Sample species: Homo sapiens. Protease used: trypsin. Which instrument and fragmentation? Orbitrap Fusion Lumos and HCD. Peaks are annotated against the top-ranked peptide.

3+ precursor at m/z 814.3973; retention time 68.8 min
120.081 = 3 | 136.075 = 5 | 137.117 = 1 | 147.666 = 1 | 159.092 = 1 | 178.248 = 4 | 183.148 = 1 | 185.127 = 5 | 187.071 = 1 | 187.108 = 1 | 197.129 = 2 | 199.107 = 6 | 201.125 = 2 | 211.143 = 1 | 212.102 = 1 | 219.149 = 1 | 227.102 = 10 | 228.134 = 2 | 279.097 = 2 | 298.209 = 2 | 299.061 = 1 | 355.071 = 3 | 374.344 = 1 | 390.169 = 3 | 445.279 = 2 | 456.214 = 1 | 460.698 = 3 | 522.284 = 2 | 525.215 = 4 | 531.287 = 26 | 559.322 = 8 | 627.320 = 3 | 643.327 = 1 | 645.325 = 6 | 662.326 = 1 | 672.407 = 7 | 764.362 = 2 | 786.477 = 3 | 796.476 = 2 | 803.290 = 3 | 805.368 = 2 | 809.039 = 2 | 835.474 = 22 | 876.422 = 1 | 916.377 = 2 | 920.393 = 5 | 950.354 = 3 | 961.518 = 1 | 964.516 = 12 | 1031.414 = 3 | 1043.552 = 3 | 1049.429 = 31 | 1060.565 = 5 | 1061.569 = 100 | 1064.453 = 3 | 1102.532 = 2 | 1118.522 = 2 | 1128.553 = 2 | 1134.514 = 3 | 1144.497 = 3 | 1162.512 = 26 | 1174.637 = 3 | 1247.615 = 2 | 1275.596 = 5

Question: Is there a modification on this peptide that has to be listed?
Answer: Yes, namely oxidation on M4, carbamidomethylation on C7 and a heavy SILAC label on R19.

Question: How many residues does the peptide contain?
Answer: 19 residues long.

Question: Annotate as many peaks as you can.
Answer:
- imm F, 120.081
- imm Y, 136.075
- IP-CO internal, 183.148
- y1, 185.127
- PE-CO internal, 199.107
- IP internal, 211.143
- a2, 219.149
- PE internal, 227.102
- LN internal, 228.134
- y2, 298.209
- PEY internal, 390.169
- y3, 445.279
- y8-H2O++, 522.284
- y8++, 531.287
- y4, 559.322
- y5, 672.407
- PEYLNF internal, 764.362
- y6, 835.474
- y7, 964.516
- y8-H2O, 1043.552
- y8, 1061.569
- y9, 1174.637

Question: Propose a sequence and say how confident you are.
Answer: VFIM[Oxidation]DNC[Carbamidomethyl]EELIPEYLNFIR[Label:13C(6)15N(4)]
Confidence: 99%
Alternative assignments: n/a

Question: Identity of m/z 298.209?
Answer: Peak at m/z 298.209, assigned y2: the last 2 residues (IR), charge 1+.

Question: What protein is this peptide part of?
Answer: Heat shock protein HSP 90-alpha (HSP90AA1, P07900), residues 368 to 386.

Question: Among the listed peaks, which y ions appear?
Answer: y1, y2, y3, y4, y5, y6, y7, y8 and y9.